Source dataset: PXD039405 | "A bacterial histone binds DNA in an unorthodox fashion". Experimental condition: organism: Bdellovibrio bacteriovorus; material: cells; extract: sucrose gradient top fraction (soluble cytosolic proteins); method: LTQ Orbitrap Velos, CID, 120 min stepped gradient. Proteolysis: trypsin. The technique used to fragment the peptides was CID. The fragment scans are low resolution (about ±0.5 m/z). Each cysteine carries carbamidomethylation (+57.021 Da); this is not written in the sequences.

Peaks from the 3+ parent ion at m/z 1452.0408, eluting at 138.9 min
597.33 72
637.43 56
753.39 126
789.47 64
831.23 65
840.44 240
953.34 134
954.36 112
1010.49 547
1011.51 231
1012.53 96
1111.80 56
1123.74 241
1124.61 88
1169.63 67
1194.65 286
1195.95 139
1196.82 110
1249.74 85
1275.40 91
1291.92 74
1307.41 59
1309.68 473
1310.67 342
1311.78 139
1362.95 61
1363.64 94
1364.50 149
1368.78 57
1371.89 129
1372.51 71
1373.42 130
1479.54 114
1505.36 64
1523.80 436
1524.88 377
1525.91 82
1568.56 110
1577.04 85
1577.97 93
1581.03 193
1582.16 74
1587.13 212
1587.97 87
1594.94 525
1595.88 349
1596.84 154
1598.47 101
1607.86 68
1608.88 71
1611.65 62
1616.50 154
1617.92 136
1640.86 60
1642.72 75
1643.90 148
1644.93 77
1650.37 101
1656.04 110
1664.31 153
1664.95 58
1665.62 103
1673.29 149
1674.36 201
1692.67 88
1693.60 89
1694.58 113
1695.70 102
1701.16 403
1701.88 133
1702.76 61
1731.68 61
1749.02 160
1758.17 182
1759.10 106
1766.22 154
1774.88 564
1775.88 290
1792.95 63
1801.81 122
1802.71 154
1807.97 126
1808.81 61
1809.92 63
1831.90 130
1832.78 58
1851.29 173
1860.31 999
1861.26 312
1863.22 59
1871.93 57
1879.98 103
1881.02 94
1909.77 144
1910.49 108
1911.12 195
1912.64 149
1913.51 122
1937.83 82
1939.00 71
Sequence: FDFQVGLFNNSEEDRISFNASENVATLDALGLSGVDFSTK (prob. 0.90)
Modifications: none
Theoretical neutral mass: 4353.0713 Da
Mass error: +6.7 ppm
Backbone bonds with an ion: 14 of 39
From protein: Flagellin (fliC5, Q6H8R3)
Residues: 145-184
Organism: Bdellovibrio bacteriovorus
Residues whose order the peaks leave open: F1-V5, G6-N9, S11-D14, R15-E22, N23-V24, T26-L27, G31-L32, G34-V35, D36-K40
Explained peaks: y5 (597.33); b5 (637.43); y7 (753.39); b7-H2O (789.47); y8 (840.44); y10 (1010.49); y10 iso1 (1011.51); y11 (1123.74); y11 iso1 (1124.61); y23-H2O^2+ (1169.63); y12 (1194.65); y13 (1309.68); y13 iso1 (1310.67); b24-H2O^2+ (1371.89); y15 (1523.80); y15 iso1 (1524.88); b28^2+ (1581.03); y30^2+ (1587.13); y16 (1594.94); y16 iso1 (1595.88); b29^2+ (1616.50); b14 (1642.72); y31^2+ (1643.90); y32^2+ or b31^2+ (1701.16); b32-H2O^2+ (1749.02); b32^2+ (1758.17); y18 (1807.97); y18 iso1 (1808.81)